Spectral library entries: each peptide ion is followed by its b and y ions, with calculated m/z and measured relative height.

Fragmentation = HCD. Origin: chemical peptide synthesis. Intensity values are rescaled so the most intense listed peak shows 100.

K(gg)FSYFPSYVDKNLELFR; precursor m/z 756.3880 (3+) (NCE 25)
175.119 7 y(1)
390.214 43 b(2)
435.271 12 y(3)
460.272 9 y(7)^2
477.246 19 b(3)
517.785 6 y(8)^2
564.314 8 y(4)
567.319 8 y(9)^2
640.309 10 b(4)
648.851 6 y(10)^2
677.398 6 y(5)
692.367 5 y(11)^2
740.893 68 y(12)^2
787.377 19 b(5)
791.441 19 y(6)
814.428 37 y(13)^2
895.959 23 y(14)^2
939.475 100 y(15)^2
973.488 10 b(15)^2
1013.009 21 y(16)^2
1034.563 16 y(8)
1133.631 6 y(9)
1134.526 7 b(8)

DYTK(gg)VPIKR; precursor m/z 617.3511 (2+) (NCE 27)
175.119 16 y(1)
279.098 15 b(2)
303.214 8 y(2)
380.145 8 b(3)
416.298 4 y(3)
427.782 18 y(6)^2
478.306 71 y(7)^2
513.351 100 y(4)
559.838 38 y(8)^2
612.419 47 y(5)
622.283 10 b(4)
721.352 24 b(5)
854.557 26 y(6)
955.605 26 y(7)

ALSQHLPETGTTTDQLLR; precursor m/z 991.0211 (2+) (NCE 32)
175.119 5 y(1)
185.128 5 b(2)
272.160 1 b(3)
400.219 2 b(4)
401.287 1 y(3)
529.346 17 y(4)
537.278 38 b(5)
650.362 43 b(6)
666.344 2 y(12)^2
791.415 4 y(14)^2
846.468 2 y(7)
876.457 1 b(8)
898.961 2 y(16)^2
947.516 2 y(8)
1004.537 5 y(9)
1105.585 6 y(10)
1234.627 2 y(11)
1331.680 100 y(12)
1444.764 15 y(13)
1581.823 3 y(14)